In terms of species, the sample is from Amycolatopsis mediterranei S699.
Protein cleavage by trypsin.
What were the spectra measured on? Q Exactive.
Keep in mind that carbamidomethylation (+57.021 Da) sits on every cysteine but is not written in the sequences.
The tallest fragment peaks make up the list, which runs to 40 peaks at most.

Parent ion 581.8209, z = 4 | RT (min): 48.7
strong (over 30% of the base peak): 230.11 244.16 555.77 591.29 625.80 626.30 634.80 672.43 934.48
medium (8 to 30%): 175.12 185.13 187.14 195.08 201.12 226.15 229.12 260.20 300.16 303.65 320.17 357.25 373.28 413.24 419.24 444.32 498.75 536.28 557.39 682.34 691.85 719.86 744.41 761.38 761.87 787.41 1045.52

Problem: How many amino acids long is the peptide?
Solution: 21 residues.

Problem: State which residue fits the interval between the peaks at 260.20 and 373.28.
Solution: Taking the difference yields 113.08, in agreement with leucine or isoleucine (L/I), residue mass 113.08.

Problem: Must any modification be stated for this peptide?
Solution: No, none.

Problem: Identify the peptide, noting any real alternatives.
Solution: YRVPIDHDNASLGTIDIALLK (99%)

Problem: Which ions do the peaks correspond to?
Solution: 260.20 y2 +LK, 373.28 y3 +L, 187.14 y3(2+), 444.32 y4 +A, 557.39 y5 +I, 672.43 y6 +D, 320.17 b2 +YR, 419.24 b3 +V, 744.41 b6 +PID, 498.75 b8(2+) +HD, 555.77 b9(2+) +N, 591.29 b10(2+) +A, 634.80 b11(2+) +S, 719.86 b13(2+) +LG, 625.80 b11-H2O(2+), 626.30 b11-NH3(2+), 682.34 b12-H2O(2+), 761.38 b14-H2O(2+), 761.87 b14-NH3(2+), 185.13 internal IA, 201.12 internal SL, 229.12 internal ID, 300.16 internal DIA, 413.24 internal IDIA